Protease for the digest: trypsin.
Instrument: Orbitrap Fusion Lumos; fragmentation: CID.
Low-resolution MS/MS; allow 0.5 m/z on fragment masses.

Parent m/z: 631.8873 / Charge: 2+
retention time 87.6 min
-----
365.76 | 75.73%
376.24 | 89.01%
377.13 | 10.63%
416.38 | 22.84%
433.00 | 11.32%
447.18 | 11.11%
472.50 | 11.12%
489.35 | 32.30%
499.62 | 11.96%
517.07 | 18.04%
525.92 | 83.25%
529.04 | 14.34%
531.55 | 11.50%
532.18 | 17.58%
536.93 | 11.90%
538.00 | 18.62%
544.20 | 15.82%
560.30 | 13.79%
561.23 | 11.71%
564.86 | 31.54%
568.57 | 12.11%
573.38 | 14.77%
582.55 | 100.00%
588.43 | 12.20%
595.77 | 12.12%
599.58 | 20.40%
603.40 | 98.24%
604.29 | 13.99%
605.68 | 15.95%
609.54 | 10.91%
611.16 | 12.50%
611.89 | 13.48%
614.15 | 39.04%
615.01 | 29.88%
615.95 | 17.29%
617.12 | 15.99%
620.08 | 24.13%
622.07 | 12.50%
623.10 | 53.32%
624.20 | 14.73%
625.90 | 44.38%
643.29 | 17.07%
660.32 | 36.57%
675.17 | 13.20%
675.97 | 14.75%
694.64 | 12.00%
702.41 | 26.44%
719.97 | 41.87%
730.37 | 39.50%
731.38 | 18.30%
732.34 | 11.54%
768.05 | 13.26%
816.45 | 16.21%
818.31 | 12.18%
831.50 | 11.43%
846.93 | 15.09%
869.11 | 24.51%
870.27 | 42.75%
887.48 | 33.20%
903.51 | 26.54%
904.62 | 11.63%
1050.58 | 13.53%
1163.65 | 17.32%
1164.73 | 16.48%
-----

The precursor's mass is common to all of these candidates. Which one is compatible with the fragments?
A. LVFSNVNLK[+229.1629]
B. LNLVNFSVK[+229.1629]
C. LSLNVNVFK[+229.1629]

It is A, LVFSNVNLK[+229.1629].

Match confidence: 0.99
Interpreted peaks: 603.40 (y3); 376.24 (y1); 525.92 (y7++); 623.10 (prec-H2O++); 660.32 (b6); 887.48 (b8); 489.35 (y2); 903.51 (y6); 702.41 (y4); 643.29 (b6-NH3); 816.45 (y5); 544.20 (b5-NH3); 604.29 (y3 M+1); 1050.58 (y7); 904.62 (y6 M+1); 447.18 (b4); 377.13 (y1 M+1)